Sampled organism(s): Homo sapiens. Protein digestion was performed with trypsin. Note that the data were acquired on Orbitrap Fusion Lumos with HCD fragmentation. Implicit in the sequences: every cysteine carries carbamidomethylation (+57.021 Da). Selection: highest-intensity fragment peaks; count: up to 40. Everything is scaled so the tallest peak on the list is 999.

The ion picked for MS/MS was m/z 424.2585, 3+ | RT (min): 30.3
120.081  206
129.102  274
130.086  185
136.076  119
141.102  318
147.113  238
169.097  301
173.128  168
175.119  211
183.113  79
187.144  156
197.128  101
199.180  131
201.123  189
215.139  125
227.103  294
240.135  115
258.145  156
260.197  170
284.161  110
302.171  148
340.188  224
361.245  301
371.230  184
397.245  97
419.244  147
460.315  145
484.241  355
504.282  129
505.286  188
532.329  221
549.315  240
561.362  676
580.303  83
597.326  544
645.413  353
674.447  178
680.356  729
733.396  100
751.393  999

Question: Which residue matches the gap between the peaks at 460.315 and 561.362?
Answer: It works out to 101.047, which fits threonine (T) (residue mass 101.048).

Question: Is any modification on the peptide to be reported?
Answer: Nope.

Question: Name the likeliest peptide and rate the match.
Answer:
1. KEPEIITVTLK (prob. 99%)

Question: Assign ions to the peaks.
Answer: 129.102 y1-H2O, 130.086 y1-NH3, 147.113 y1, 169.097 b3-H2O²⁺, 240.135 b2-H2O, 258.145 b2, 260.197 y2, 284.161 int TVT-H2O, 302.171 int TVT, 340.188 int PEI, 361.245 y3, 460.315 y4, 484.241 b4, 561.362 y5, 580.303 b5-NH3, 597.326 b5, 674.447 y6

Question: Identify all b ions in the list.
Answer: b2, b4 and b5.

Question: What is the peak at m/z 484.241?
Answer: Peak at m/z 484.241, assigned b4: the first 4 residues (KEPE), charge 1+.

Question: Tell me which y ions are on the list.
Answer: y1, y2, y3, y4, y5 and y6.

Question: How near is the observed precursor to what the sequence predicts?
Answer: Calculated m/z 424.2587 implies an error of -0.6 ppm.